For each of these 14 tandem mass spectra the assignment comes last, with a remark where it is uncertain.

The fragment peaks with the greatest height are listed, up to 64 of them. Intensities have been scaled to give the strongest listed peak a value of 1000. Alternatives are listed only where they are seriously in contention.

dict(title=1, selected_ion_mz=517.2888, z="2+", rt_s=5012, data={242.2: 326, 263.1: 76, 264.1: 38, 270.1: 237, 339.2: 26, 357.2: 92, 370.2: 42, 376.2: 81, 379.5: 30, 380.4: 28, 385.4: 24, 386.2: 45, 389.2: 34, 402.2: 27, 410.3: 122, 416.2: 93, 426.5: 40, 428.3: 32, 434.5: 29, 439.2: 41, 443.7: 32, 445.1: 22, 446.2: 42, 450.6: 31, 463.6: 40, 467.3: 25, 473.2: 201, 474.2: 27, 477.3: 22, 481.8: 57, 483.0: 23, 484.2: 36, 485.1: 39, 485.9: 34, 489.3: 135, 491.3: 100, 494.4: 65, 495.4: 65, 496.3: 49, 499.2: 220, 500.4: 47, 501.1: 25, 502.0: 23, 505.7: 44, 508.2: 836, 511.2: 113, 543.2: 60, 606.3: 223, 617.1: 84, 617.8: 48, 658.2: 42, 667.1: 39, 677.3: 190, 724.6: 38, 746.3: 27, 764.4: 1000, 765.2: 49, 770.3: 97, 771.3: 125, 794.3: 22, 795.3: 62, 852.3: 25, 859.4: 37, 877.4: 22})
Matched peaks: no ion series assigned
Candidate: none found

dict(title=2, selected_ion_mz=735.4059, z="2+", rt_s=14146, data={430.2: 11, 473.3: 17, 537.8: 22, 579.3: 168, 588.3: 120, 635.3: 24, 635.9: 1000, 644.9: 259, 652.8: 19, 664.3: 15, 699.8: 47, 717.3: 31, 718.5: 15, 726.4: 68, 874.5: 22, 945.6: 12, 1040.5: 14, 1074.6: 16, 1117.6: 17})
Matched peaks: no ion series assigned
Candidate: none found

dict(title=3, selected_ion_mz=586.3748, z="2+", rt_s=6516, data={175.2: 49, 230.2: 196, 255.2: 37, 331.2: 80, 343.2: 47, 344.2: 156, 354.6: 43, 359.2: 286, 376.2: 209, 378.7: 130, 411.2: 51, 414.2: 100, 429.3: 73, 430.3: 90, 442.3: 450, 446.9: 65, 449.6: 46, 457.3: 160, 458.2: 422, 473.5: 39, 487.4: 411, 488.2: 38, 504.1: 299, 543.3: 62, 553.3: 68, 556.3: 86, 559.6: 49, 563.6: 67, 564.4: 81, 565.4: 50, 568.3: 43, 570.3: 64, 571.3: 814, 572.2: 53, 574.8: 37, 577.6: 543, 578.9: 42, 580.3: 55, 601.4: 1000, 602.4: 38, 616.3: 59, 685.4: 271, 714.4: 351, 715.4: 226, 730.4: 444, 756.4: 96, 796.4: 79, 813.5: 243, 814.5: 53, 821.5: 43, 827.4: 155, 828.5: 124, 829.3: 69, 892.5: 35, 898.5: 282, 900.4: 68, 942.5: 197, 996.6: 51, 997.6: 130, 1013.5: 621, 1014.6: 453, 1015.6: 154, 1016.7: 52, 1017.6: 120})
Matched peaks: a1 (331.2), b1 (359.2), y1 (376.2), y2-H2O (429.3), a2 or y2-NH3 (430.3), b2 (458.2), a3 (543.3), b3-H2O (553.3), b3 (571.3), b3 13C (572.2), prec-H2O 2+ (577.6), y4 (601.4), y4 13C (602.4), y5 (714.4), b6 (796.4), y6 (813.5), y6 13C (814.5)
Candidate: (tmt)-EVLPGAK(tmt) [90%]
Molecular formula: C48[13C]8H96N10[15N]2O14
Calculated monoisotopic mass: 1170.7378 Da
Bond coverage: 4 of 6

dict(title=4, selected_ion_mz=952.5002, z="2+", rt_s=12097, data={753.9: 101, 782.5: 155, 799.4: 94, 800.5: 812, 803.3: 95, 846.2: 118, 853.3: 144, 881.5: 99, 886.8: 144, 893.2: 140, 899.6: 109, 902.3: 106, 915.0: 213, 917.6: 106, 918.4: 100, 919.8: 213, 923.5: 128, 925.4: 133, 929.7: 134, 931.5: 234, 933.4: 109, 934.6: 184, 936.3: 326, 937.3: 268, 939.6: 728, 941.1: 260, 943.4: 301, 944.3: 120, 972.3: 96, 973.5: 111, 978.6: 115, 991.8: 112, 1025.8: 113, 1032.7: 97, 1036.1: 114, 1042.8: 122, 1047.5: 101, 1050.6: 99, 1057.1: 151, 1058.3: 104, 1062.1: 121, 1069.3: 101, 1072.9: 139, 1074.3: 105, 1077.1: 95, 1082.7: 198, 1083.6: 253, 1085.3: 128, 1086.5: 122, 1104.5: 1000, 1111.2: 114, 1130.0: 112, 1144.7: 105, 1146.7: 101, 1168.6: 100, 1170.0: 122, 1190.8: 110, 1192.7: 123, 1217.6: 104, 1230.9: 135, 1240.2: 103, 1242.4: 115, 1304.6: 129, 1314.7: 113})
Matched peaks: no ion series assigned
Candidate: not identified

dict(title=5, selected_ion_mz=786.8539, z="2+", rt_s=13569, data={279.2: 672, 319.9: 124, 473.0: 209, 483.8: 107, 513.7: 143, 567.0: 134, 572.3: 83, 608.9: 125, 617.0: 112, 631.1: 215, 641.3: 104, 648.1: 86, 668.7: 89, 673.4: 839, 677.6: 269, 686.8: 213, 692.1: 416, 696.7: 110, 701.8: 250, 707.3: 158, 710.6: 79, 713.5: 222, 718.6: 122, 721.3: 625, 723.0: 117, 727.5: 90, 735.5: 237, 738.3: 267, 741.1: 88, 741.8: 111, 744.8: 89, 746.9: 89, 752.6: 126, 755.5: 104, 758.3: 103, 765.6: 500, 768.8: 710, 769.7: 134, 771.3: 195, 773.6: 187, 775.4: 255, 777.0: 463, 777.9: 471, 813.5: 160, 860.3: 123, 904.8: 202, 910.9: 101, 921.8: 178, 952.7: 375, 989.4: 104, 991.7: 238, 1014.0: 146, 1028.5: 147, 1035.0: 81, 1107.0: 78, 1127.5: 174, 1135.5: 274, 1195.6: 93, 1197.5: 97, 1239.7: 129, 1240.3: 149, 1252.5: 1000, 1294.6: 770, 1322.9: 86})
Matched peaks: no ion series assigned
Candidate: no reliable match

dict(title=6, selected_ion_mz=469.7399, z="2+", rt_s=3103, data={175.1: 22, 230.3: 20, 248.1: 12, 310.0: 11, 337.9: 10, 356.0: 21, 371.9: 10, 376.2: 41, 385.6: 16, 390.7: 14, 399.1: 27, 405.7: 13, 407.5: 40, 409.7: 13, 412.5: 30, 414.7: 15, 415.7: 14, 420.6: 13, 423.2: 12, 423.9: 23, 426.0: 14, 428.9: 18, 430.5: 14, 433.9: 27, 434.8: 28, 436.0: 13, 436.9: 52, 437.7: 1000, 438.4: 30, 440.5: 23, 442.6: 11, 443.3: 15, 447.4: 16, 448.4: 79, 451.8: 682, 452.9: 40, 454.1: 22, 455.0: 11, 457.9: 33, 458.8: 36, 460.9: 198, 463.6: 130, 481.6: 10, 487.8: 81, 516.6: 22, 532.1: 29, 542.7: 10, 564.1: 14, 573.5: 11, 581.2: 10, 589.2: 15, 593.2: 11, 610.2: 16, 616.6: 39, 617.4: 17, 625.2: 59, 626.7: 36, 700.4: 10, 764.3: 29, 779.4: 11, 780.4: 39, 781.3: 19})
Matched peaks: no ion series assigned
Candidate: unknown

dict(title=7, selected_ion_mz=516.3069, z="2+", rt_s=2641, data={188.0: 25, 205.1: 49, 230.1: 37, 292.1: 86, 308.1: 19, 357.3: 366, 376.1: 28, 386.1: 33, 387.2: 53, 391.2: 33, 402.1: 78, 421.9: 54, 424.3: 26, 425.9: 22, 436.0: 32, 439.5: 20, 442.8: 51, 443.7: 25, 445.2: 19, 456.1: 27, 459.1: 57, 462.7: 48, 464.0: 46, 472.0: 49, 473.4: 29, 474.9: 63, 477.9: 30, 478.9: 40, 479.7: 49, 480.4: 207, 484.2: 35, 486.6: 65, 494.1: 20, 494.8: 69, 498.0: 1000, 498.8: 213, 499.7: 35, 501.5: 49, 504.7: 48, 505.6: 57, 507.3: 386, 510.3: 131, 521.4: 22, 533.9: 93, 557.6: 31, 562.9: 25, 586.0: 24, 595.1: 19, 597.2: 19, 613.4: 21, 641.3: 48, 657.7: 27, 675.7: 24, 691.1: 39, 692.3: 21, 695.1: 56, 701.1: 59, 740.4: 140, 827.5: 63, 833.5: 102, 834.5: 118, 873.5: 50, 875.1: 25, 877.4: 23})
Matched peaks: no ion series assigned
Candidate: no peptide assigned

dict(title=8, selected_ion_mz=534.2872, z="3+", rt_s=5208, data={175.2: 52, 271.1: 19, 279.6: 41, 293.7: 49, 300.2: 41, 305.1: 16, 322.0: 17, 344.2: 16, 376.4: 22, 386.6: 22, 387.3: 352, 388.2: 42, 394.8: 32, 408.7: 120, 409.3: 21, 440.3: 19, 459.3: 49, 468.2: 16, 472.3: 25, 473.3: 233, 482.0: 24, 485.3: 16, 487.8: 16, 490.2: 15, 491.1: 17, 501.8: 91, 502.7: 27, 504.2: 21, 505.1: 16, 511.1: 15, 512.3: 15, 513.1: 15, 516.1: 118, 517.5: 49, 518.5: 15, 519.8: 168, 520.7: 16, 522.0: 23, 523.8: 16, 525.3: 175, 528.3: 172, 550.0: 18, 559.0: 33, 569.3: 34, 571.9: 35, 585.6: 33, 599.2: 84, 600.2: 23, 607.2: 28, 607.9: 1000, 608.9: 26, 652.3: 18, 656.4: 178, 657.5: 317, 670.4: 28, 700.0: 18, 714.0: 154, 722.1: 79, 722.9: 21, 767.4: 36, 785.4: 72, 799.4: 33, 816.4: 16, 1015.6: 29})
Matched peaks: y1 (175.2), y5 2+ (300.2), y3 (387.3), b7 2+ (501.8), prec-H2O 3+ (528.3), y5 (599.2), y5 13C (600.2), y10 2+ (607.2), b10 2+ (657.5), b11 2+ (714.0)
Candidate: (tmt)-SAEDVRDDPVLR [55%] or (tmt)-DRSDLEPSPLSR [10%] or (tmt)-SAEDVRDPDVLR [10%]

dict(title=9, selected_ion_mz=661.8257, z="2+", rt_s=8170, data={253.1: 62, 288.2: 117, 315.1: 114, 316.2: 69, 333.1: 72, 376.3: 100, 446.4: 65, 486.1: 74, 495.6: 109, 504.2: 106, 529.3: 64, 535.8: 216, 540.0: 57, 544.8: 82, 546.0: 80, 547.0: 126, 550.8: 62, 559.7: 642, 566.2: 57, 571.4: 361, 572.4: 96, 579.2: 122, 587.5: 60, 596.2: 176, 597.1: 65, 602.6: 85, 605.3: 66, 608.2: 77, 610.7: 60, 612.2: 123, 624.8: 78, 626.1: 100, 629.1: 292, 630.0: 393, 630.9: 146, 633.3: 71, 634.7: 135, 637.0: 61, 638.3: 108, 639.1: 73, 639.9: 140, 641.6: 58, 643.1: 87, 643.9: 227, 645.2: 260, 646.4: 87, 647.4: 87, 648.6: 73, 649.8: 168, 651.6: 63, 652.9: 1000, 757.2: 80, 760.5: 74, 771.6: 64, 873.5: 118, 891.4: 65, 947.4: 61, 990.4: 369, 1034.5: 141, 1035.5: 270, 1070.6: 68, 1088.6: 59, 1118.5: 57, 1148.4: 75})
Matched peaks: no ion series assigned
Candidate: unassigned

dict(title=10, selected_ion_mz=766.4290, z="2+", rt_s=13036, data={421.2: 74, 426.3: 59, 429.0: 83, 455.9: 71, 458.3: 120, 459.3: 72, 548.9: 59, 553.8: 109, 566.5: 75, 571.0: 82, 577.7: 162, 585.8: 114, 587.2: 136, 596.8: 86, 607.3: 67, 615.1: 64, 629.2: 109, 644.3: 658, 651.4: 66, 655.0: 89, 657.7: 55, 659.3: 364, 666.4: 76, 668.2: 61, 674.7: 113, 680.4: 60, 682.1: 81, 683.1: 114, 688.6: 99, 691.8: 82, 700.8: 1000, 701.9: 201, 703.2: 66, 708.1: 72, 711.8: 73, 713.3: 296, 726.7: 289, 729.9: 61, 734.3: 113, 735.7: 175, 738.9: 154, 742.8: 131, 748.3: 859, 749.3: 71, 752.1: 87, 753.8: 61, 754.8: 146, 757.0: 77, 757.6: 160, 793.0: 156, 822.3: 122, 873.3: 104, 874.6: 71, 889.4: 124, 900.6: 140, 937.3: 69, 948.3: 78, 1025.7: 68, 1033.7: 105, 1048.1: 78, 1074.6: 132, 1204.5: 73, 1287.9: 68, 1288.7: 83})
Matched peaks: no ion series assigned
Candidate: not identified

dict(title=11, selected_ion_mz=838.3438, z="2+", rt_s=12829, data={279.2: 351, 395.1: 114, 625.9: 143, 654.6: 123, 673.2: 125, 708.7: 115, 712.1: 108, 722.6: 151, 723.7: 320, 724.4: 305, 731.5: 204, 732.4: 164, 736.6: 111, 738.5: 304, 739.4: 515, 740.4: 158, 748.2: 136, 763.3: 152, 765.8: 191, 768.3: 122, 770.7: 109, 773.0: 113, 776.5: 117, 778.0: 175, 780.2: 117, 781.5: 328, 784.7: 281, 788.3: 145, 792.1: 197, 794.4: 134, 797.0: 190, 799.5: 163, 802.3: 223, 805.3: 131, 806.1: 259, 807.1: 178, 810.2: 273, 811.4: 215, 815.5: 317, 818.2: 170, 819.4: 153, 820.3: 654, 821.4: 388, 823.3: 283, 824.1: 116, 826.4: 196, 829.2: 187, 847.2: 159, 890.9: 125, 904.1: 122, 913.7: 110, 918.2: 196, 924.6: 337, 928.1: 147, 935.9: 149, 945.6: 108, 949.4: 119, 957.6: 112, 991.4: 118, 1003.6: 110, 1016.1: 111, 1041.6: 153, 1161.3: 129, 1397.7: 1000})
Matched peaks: no ion series assigned
Candidate: no reliable match

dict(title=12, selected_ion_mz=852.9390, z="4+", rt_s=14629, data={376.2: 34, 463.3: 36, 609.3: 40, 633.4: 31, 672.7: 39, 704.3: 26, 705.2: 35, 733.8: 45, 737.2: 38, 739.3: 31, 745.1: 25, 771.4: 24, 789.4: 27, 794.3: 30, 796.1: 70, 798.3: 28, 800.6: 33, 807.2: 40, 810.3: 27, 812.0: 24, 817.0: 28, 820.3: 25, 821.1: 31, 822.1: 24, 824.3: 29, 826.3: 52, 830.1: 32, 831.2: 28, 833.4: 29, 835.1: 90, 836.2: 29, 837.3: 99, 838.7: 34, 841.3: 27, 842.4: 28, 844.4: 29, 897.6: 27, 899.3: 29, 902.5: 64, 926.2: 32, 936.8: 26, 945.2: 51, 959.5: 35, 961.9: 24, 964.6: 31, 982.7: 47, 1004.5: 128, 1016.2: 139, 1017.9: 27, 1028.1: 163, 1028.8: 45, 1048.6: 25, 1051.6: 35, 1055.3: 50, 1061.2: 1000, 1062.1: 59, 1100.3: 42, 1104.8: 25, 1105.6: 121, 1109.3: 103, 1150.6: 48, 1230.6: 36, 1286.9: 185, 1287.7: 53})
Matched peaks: no ion series assigned
Candidate: none found

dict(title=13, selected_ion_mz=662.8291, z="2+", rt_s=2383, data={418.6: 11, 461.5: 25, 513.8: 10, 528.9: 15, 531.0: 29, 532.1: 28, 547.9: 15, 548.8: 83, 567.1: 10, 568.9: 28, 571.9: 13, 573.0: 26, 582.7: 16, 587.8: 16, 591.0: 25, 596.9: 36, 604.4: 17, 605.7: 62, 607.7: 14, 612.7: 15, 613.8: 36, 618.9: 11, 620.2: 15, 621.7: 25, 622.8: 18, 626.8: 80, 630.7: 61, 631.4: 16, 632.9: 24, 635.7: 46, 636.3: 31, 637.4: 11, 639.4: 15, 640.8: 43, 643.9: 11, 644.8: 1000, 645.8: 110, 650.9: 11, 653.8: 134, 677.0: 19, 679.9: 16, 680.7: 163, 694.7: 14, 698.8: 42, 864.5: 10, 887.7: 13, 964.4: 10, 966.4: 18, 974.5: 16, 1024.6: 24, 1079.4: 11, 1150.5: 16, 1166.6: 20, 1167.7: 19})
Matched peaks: no ion series assigned
Candidate: unknown

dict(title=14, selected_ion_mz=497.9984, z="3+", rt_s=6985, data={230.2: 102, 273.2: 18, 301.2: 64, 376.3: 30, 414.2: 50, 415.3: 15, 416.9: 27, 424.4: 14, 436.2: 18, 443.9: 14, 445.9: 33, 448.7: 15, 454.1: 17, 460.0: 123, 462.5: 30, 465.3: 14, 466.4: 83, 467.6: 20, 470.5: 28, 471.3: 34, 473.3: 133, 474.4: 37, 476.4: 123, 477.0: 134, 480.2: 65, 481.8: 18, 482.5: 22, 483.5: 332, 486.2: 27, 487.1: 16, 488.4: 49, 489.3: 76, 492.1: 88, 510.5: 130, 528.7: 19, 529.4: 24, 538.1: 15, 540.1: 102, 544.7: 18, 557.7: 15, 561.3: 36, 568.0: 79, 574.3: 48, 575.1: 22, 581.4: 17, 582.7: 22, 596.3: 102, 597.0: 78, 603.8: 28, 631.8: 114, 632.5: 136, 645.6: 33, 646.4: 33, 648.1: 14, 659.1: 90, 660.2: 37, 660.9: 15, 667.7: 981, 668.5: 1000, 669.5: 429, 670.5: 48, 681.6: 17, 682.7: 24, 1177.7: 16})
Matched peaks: a1 (301.2), y1 (376.3), y2 (473.3), y2 13C (474.4), prec-H2O 3+ (492.1), b5 2+ (510.5), b2-H2O (668.5), b2-H2O 13C (669.5)
Candidate: (tmt)-VK(tmt)FVSPK(tmt) [30%] or (tmt)-ALSSK(tmt)GLK(tmt) picked at isotope +1 [10%]
The fragments do not clearly separate these candidates.

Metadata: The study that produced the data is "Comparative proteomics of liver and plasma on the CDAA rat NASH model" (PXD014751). The sample analysed here came from Rattus norvegicus. Sample details: strain: Han Wistar (RjHan:WI); time: 12 weeks on diet; diet: CDAA and CSAA animals mixed in one TMT plex. Protease used: trypsin. Spectra from Orbitrap Fusion Lumos, fragmentation method CID. Expect fragment mass errors of up to 0.5 m/z.